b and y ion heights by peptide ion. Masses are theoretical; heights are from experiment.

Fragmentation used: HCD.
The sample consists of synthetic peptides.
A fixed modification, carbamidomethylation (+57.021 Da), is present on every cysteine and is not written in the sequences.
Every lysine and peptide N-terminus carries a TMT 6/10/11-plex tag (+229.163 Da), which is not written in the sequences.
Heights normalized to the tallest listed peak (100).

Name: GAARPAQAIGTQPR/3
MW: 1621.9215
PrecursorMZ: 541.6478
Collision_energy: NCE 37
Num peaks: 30
175.119 29 y1
272.172 31 y2
287.192 4 b1
293.187 58 b4++
341.714 2 b5++
358.229 19 b2
377.232 10 b6++
400.230 7 y3
429.266 25 b3
441.261 17 b7++
476.780 36 b8++
501.278 11 y4
533.322 26 b9++
558.299 81 y5
561.833 50 b10++
585.367 5 b4
597.839 5 y11++
612.357 62 b11++
633.357 4 y12++
668.876 9 y13++
671.383 55 y6
676.386 100 b12++
742.421 60 y7
870.479 34 y8
881.515 2 b7
941.516 14 y9
952.553 3 b8
1038.569 67 y10
1065.637 3 b9
1223.706 6 b11

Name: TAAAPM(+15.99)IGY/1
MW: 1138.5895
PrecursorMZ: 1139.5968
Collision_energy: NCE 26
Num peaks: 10
331.218 4 b1
402.255 9 b2
473.292 27 b3
544.329 100 b4
596.275 20 y5
641.382 3 b5
667.312 4 y6
788.417 11 b6
901.501 15 b7
958.523 6 b8

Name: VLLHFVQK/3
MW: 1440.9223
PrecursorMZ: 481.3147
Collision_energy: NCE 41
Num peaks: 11
329.239 27 b1
346.736 16 b4++
376.276 25 y1
420.271 2 b5++
442.323 71 b2
504.334 32 y2
555.407 100 b3
603.403 23 y3
692.466 9 b4
750.471 10 y4
887.530 1 y5

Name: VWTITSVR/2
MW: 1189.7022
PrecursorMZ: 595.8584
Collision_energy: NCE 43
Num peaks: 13
175.119 100 y1
274.187 9 y2
329.239 54 b1
361.219 9 y3
462.267 11 y4
515.318 38 b2
575.351 6 y5
616.366 64 b3
676.399 12 y6
729.450 13 b4
830.497 10 b5
862.478 22 y7
917.529 4 b6

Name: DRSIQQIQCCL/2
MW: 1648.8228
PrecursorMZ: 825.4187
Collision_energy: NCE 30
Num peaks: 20
292.133 55 y2
345.197 82 b1
415.240 11 b5++
452.163 63 y3
479.269 55 b6++
501.298 11 b2
535.811 49 b7++
580.222 26 y4
588.330 7 b3
599.841 100 b8++
679.856 72 b9++
693.306 8 y5
701.414 16 b4
759.871 70 b10++
829.473 35 b5
957.531 41 b6
1070.616 47 b7
1198.674 53 b8
1305.640 10 y10
1358.705 6 b9

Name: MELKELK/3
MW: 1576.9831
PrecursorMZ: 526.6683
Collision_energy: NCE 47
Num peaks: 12
361.211 60 b1
376.276 85 y1
480.801 11 b4++
488.334 8 y4++
489.360 57 y2
490.253 100 b2
544.876 11 y5++
545.323 18 b5++
601.865 3 b6++
603.337 37 b3
609.397 6 y6++
618.402 35 y3

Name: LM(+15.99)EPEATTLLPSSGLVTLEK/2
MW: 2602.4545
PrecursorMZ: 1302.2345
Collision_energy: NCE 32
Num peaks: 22
343.254 24 b1
376.276 46 y1
490.290 10 b2
505.318 24 y2
618.402 16 y3
619.332 40 b3
719.450 32 y4
818.518 8 y5
845.428 12 b5
916.465 10 b6
988.624 10 y7
1017.512 12 b7
1075.656 8 y8
1118.560 10 b8
1162.688 4 y9
1231.644 20 b9
1259.741 100 y10
1344.728 44 b10
1372.825 18 y11
1485.909 4 y12
1586.957 4 y13
1985.137 4 y17

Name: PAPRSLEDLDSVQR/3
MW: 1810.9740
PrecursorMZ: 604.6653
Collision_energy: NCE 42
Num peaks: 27
175.119 86 y1
303.178 11 y2
326.211 16 b4++
327.223 2 b1
369.727 4 b5++
398.260 62 b2
402.246 8 y3
426.269 3 b6++
489.278 100 y4
490.790 10 b7++
548.303 72 b8++
604.305 21 y5
604.845 8 b9++
662.359 64 b10++
705.875 15 b11++
707.868 4 y12++
717.389 32 y6
743.386 1 y13++
755.409 1 b12++
819.438 7 b13++
832.416 13 y7
961.458 9 y8
1074.543 3 y9
1095.600 5 b8
1161.575 7 y10
1323.711 3 b10
1410.743 1 b11

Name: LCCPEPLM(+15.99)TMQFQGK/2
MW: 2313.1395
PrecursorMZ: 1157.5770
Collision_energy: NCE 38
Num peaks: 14
343.254 95 b1
376.276 51 y1
433.297 98 y2
503.285 91 b2
561.356 53 y3
663.316 85 b3
708.424 51 y4
760.368 9 b4
836.483 27 y5
889.411 100 b5
967.523 45 y6
986.464 11 b6
1068.571 24 y7
1099.548 21 b7

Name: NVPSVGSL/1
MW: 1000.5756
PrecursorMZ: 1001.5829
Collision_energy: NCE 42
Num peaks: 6
132.102 1 y1
219.134 2 y2
344.213 100 b1
443.282 17 b2
540.334 2 b3
627.366 4 b4